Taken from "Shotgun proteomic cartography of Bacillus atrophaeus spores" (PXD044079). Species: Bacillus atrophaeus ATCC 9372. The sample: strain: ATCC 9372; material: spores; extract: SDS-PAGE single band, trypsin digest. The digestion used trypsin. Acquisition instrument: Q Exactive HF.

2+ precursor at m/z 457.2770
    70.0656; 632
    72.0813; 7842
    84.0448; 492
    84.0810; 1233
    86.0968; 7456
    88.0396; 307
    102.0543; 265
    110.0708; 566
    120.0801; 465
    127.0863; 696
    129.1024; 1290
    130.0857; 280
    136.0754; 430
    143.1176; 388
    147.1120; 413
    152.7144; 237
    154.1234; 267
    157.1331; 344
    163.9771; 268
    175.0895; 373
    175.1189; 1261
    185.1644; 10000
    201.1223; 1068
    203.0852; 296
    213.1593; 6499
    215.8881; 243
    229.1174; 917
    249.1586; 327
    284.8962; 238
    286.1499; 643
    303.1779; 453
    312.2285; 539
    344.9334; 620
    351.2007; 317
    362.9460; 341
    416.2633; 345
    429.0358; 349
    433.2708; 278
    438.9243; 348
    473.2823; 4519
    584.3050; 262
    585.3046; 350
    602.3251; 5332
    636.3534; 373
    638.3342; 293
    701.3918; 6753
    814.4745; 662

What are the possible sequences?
{"VLVEGIQR": "confident"}

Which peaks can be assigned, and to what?
m/z 72.0813: V immonium
m/z 84.0448: E-H2O immonium
m/z 86.0968: L/I immonium
m/z 102.0543: E immonium
m/z 175.1189: y1
m/z 185.1644: a2
m/z 201.1223: internal VE-CO
m/z 213.1593: b2
m/z 229.1174: internal VE
m/z 286.1499: y2-NH3
m/z 303.1779: y2
m/z 312.2285: b3
m/z 351.2007: y6++
m/z 416.2633: y3
m/z 473.2823: y4
m/z 585.3046: y5-NH3
m/z 602.3251: y5
m/z 701.3918: y6
m/z 814.4745: y7

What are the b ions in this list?
b2 and b3.

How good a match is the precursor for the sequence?
The error is +0.2 ppm relative to the theoretical m/z of 457.2769.